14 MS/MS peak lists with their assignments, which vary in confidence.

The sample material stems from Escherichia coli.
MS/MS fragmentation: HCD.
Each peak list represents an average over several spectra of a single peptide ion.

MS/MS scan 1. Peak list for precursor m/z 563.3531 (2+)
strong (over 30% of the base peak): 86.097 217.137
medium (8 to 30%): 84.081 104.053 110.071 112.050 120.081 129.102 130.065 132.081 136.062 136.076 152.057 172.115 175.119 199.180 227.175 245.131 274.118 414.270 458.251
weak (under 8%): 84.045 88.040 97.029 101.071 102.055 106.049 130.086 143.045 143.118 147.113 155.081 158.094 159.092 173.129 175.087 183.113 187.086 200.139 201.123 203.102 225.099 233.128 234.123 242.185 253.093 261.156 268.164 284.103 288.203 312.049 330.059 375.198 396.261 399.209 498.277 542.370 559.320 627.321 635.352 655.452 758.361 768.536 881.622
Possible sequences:
1. LILNIALNNK (very high)
Calculated mass: 1124.6917 Da; Stretches of unproven order: L3-I5, A6-L7
Assigned peaks: immonium K-NH3 84.081, immonium L/I 86.097, y1-H2O 129.102, y1-NH3 130.086, y1 147.113, a2 199.180, b2 227.175, y2 261.156, y3 375.198, y5 559.320

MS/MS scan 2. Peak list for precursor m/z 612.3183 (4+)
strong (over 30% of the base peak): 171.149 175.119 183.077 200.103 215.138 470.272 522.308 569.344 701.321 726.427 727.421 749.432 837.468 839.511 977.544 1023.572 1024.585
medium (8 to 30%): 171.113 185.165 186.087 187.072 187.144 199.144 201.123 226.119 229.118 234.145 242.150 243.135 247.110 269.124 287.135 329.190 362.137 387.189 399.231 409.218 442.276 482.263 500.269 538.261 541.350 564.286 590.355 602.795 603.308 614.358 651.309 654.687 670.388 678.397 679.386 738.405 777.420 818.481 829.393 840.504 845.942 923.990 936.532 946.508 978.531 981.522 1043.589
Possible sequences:
1. KTQHPLLPGAIAEFNQYEFSR (high)
Calculated mass: 2445.2441 Da; Taxon: Escherichia coli; Stretches of unproven order: K1-L7, P8-A10, I11-A12, E13-N15, F19-S20
Assigned peaks: y1 175.119, y3 409.218, b10 2+ 522.308, y4 538.261, b12 2+ 614.358, b13-NH3 2+ 670.388, y5 701.321, b7 818.481, y6 829.393, b17-NH3 2+ 946.508, b10 1043.589

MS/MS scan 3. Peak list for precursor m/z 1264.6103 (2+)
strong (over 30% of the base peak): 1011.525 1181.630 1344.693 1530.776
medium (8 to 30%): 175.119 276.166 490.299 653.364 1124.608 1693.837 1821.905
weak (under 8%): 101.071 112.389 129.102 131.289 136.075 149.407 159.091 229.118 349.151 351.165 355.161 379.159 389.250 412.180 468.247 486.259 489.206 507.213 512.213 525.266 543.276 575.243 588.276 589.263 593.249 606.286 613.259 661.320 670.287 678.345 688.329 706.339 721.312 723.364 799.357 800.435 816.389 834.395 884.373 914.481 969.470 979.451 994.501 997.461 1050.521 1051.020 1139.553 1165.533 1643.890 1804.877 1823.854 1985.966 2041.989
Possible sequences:
1. LDVGTGYQ(deam)YWYGLPNFYTITR (very high)
Calculated mass: 2527.2060 Da; Taxon: Escherichia coli; Stretches of unproven order: L1-D2, V3-T5
Assigned peaks: immonium Y 136.075, immonium W 159.091, y1 175.119, b2 229.118, y2 276.166, int. GTGY 379.159, y3 389.250, int. FYT 412.180, b5-H2O 468.247, b5 486.259, y4 490.299, b6-H2O 525.266, b6 543.276, y5 653.364, a7 678.345, b7-H2O 688.329, b7 706.339, y6 800.435, y7 914.481, y8-NH3 994.501, y8 1011.525, y9 1124.608, y10 1181.630, y11 1344.693, y12 1530.776, y13 1693.837, y14-H2O 1804.877

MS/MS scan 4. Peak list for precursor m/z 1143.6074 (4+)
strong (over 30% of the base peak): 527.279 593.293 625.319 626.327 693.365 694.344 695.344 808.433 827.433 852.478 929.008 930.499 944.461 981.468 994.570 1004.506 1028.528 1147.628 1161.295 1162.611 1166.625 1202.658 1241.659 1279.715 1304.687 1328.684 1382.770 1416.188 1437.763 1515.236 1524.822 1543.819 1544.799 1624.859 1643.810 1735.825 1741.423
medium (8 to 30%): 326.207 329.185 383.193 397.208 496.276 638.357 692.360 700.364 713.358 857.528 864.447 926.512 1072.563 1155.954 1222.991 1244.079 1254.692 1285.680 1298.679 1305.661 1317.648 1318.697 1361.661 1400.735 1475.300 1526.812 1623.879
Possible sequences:
1. LFIN(deam)TAGMGAIPANIHWGAQTLTAGDVLLVSGTLGDHGATILNLR (moderate)
2. LFINTAGMGAIPAN(deam)IHWGAQTLTAGDVLLVSGTLGDHGATILNLR (very low)
The site of the modification is ambiguous.
Taxon: Escherichia coli
Assigned peaks, assuming the first: int. GTLG 329.185, b7-H2O 700.364, y8 857.528, y9 994.570, b11-H2O 1072.563, y34 3+ 1161.295, y11 1166.625, y37 3+ 1241.659, y12 1279.715, b27 2+ 1361.661, y14 1437.763, y29 2+ 1475.300, y15 1524.822, y30 2+ 1543.819, y16 1623.879, y16 isotope 1624.859, y34 2+ 1741.423

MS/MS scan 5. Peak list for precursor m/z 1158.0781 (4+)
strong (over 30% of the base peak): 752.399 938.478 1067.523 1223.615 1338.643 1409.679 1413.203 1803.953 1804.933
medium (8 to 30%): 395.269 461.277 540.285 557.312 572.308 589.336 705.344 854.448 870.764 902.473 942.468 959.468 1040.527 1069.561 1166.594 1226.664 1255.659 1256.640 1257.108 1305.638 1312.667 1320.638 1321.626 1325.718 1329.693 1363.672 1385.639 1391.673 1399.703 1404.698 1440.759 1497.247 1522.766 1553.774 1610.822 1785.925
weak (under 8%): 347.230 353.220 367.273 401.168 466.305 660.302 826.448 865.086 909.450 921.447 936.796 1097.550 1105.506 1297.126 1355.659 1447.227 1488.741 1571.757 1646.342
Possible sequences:
1. KPPFPATSGAWGKPTC(cam)VNNVETLC(cam)NVPAILAN(deam)GVEWYQNISK (high)
Calculated mass: 4628.2832 Da; Taxon: Escherichia coli; Stretches of unproven order: K1-S8, G9-K13, P14-T15, C16-V26, P27-I29, I40-K42
Assigned peaks: y3 347.230, int. PAIL 395.269, int. N(deam)GVE 401.168, y4 461.277, int. PAILA 466.305, y5-NH3 572.308, y5 589.336, y12 2+ 705.344, y6 752.399, b8 826.448, y16 2+ 902.473, y7-NH3 921.447, y7 938.478, y8 1067.523, y9 1166.594, y10 1223.615, y11-H2O 1320.638, y11-NH3 1321.626, b13 1325.718, y11 1338.643, b25-NH3 2+ 1355.659, y12-H2O 1391.673, y12 1409.679, b28-H2O 2+ 1488.741, y13 1522.766, y27 2+ 1553.774, b30 2+ 1610.822, b31 2+ 1646.342, y16-H2O 1785.925, y16 1803.953, y16 isotope 1804.933

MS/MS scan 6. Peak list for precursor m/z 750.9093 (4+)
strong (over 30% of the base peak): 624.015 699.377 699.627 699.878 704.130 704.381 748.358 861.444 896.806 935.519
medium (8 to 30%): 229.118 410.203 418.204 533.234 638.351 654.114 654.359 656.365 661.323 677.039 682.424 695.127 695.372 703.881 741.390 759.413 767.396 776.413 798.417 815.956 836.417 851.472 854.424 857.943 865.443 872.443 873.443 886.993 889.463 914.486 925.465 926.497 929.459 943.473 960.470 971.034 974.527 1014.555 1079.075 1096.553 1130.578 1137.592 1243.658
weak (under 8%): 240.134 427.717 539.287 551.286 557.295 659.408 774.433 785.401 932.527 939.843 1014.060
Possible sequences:
1. LAKPGTIKPHTKFESEVYILSKDEGGR (high)
Calculated mass: 2999.6080 Da; Stretches of unproven order: L1-K3, P4-K8, P9-V17, E24-R27
Assigned peaks: y4 418.204, y5 533.234, y6 661.323, y7 748.358, y8 861.444, y24 3+ 896.806, b17 2+ 932.527, y9 974.527, b18 2+ 1014.060, y19 2+ 1096.553, y10 1137.592

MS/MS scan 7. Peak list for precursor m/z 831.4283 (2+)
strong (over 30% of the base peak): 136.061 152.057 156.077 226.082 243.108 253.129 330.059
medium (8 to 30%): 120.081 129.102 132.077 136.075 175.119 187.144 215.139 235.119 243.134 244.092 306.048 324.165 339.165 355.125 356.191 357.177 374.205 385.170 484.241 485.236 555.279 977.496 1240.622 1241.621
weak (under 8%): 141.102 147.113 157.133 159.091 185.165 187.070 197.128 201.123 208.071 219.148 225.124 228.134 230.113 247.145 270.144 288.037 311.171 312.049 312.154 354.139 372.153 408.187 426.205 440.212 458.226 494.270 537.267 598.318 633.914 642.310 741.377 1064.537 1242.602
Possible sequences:
1. LENQLSPATDVAVAPH (very high)
Calculated mass: 1660.8420 Da; Stretches of unproven order: L1-E2, P7-V11, A12-V13
Assigned peaks: y1 156.077, a2 215.139, b2-H2O 225.124, y2-H2O 235.119, b2 243.134, y2 253.129, int. PAT 270.144, y3 324.165, b3-H2O 339.165, int. ENQ-H2O 354.139, int. NQL 356.191, b3 357.177, int. ENQ 372.153, int. PATD 385.170, int. PATDV 484.241, b4 485.236, y5 494.270, int. PATDVA 555.279, b5 598.318, y10 977.496, y11 1064.537

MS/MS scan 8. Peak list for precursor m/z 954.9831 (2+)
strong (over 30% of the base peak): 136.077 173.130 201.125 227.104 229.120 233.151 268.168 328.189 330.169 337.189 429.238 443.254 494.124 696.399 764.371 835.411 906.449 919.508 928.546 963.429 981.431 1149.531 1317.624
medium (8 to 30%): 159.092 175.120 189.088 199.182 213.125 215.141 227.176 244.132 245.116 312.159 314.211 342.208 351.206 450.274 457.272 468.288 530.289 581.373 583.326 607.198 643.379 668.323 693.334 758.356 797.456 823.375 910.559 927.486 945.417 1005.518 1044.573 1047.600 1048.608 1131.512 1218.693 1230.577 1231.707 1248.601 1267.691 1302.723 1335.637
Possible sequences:
1. LGYSWTDSAPAVSLLDTL (high)
Calculated mass: 1907.9517 Da; Taxon: Escherichia coli; Stretches of unproven order: L1-D7, S8-A9, P10-A11, L14-D16, T17-L18
Assigned peaks: immonium Y 136.077, immonium W 159.092, y2-H2O 215.141, y2 233.151, int. PAV 268.168, int. SLL 314.211, y3-H2O 330.169, int. LLD 342.208, int. SLLD 429.238, y4-H2O 443.254, int. PAVSL 468.288, int. PAVSLL 581.373, y6-H2O 643.379, b7 823.375, y9 928.546, b9-H2O 963.429, b9 981.431, b11-H2O 1131.512, b11 1149.531, b12-H2O 1230.577, b12 1248.601, b13-H2O 1317.624, b13 1335.637

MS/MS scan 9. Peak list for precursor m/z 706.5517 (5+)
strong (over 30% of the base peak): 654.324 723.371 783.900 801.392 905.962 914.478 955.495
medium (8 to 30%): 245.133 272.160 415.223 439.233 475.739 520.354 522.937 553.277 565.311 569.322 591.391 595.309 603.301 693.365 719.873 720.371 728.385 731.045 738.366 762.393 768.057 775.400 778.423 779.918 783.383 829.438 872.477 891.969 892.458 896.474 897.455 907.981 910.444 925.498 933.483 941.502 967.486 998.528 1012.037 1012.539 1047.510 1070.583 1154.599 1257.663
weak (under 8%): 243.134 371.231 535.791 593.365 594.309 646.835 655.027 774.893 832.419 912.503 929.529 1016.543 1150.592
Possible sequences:
1. LKLEYDGNNYQNDFAGKLPQASHFNVGAVYR (high)
Calculated mass: 3527.7222 Da; Taxon: Escherichia coli; Stretches of unproven order: L1-D6, G7-N8, Y10-Q11, N12-F14, G16-K17, P19-H23, N25-V26, G27-R31
Assigned peaks: int. KLE 371.231, y5 565.311, y13 2+ 723.371, y20 3+ 731.045, b6 762.393, y7 778.423, y14 2+ 779.918, b7-H2O 801.392, y16 2+ 872.477, y17 2+ 907.981, y8 925.498, b8 933.483, b9 1047.510

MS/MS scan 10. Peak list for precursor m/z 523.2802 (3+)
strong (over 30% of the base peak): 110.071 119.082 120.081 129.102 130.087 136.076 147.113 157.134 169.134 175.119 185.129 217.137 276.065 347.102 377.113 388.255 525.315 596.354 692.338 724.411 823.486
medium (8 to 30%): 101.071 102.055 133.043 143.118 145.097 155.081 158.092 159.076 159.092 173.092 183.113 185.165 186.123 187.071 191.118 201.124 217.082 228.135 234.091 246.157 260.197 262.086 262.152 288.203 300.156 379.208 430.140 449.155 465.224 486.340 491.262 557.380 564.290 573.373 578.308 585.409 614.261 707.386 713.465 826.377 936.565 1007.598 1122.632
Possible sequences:
1. LATC(cam)DALVQAHGALK (very high)
Calculated mass: 1566.8188 Da; Taxon: Escherichia coli; Stretches of unproven order: L1-A2, T3-C4, G12-A13
Assigned peaks: immonium Q 101.071, immonium H 110.071, y1-H2O 129.102, y1-NH3 130.087, immonium C(cam) 133.043, y1 147.113, a2 157.134, b2 185.129, y2 260.197, int. DAL 300.156, int. C(cam)DA 347.102, int. TC(cam)D 377.113, int. HGAL 379.208, y4 388.255, y5 525.315, y6 596.354, b6-H2O 614.261, y7-NH3 707.386, y7 724.411, y8 823.486, y9 936.565, y10 1007.598, y11 1122.632

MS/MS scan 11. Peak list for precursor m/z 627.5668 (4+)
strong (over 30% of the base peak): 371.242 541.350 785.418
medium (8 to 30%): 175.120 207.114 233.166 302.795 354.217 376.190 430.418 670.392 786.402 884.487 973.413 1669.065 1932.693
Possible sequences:
1. LFDWGGAEN(deam)LAYATLVDEGIPVR (high)
Calculated mass: 2506.2380 Da; Taxon: Escherichia coli; Stretches of unproven order: L1-D3, W4-L15, G19-I20, P21-V22
Assigned peaks: y1 175.120, a2 233.166, y3-NH3 354.217, y3 371.242, b3 376.190, y5 541.350, y6 670.392, y7 785.418, y8 884.487, b9-H2O 973.413

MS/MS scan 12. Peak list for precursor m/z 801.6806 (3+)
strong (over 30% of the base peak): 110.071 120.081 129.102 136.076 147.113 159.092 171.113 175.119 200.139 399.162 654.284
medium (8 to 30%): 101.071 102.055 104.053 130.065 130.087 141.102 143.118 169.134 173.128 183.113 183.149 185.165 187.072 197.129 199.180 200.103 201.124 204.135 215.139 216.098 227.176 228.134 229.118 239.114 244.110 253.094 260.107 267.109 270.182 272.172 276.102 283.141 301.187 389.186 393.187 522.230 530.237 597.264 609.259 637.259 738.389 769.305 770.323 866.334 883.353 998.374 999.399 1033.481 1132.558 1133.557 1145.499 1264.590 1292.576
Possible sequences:
1. LGWSQYHDTGFIDNN(deam)GPTHEN (high)
Calculated mass: 2402.0200 Da; Stretches of unproven order: L1-G2, W3-G10, P17-T18, H19-N21
Assigned peaks: immonium Q 101.071, immonium E 102.055, immonium H 110.071, immonium F 120.081, immonium Y 136.076, a2 143.118, immonium W 159.092, b2 171.113, int. ID-CO 201.124, int. SQ 216.098, int. ID 229.118, int. TH 239.114, int. GW 244.110, int. HD 253.094, int. HE 267.109, int. GPTH 393.187, y3 399.162, y5 597.264, y6-NH3 637.259, y6 654.284, y7 769.305, y8-NH3 866.334, y8 883.353, y9 998.374, b10 1145.499, a11 1264.590, b11 1292.576

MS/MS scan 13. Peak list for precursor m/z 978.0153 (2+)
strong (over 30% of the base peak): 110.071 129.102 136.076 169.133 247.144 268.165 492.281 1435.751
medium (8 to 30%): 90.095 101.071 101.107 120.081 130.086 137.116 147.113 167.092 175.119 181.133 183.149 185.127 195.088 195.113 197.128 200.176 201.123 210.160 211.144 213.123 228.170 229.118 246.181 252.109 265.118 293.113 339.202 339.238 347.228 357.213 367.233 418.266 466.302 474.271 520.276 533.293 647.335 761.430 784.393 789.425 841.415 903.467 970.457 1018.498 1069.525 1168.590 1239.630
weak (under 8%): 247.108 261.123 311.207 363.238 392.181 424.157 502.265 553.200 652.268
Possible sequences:
1. KVEYPVAVVEGHNN(deam)ATVK (high)
2. KVEYPVAVVEGHN(deam)NATVK (very low)
The site of the modification is ambiguous.
Calculated mass: 1954.0160 Da; Taxon: Escherichia coli; Stretches of unproven order: K1-V2, P5-V6
Assigned peaks, assuming the first: a1 101.107, immonium H 110.071, y1-H2O 129.102, y1-NH3 130.086, immonium Y 136.076, y1 147.113, int. GH-CO 167.092, int. PV-CO 169.133, int. GH 195.088, int. PV 197.128, a2 200.176, int. TV 201.123, b2-H2O 210.160, b2-NH3 211.144, b2 228.170, int. VE 229.118, y2 246.181, int. HN 252.109, int. YP 261.123, int. EY-CO 265.118, int. PVA 268.165, int. EY 293.113, b3-H2O 339.202, y3 347.228, b3 357.213, int. PVAV 367.233, int. VEY 392.181, y4 418.266, int. GHNN(deam) 424.157, int. PVAVV 466.302, a4 492.281, b4-H2O 502.265, b4 520.276, y5 533.293, y6 647.335, y7 784.393, y8 841.415, y9 970.457, y10 1069.525, y11 1168.590, y12 1239.630, y14 1435.751

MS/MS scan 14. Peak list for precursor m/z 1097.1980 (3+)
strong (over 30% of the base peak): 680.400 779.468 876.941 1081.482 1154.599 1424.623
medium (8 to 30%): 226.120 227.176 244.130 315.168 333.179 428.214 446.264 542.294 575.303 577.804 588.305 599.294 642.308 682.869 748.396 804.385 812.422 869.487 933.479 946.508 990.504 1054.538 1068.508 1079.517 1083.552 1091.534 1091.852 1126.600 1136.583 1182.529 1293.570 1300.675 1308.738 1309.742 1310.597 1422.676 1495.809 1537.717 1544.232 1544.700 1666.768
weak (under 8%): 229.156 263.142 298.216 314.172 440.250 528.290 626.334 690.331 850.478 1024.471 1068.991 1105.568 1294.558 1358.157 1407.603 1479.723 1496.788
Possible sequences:
1. LLAYVDRDHAPLMQEINQTGGYNDEIEGK (very high)
Calculated mass: 3288.5721 Da; Taxon: Escherichia coli; Stretches of unproven order: Y4-D8, G21-Y22, E27-K29
Assigned peaks: b2 227.176, int. YV 263.142, b3 298.216, y3-H2O 315.168, y3 333.179, y4 446.264, b9 2+ 542.294, y5 575.303, b10 2+ 577.804, int. PLMQE 599.294, b11 2+ 626.334, b12 2+ 682.869, y6 690.331, b13 2+ 748.396, y7 804.385, b14 2+ 812.422, b15 2+ 876.941, b16 2+ 933.479, b8 946.508, b17 2+ 990.504, y9 1024.471, b18 2+ 1054.538, y19 2+ 1068.508, y10 1081.482, b9 1083.552, precursor-NH3 3+ 1091.534, precursor-NH3 3+ isotope 1091.852, a10 1126.600, b10-H2O 1136.583, b10 1154.599, y11 1182.529, y12-NH3 1293.570, y12-NH3 isotope 1294.558, y12 1310.597, b24 2+ 1358.157, y13-NH3 1407.603, b25 2+ 1422.676, y13 1424.623, b13 1495.809, b13 isotope 1496.788, y14 1537.717, y15 1666.768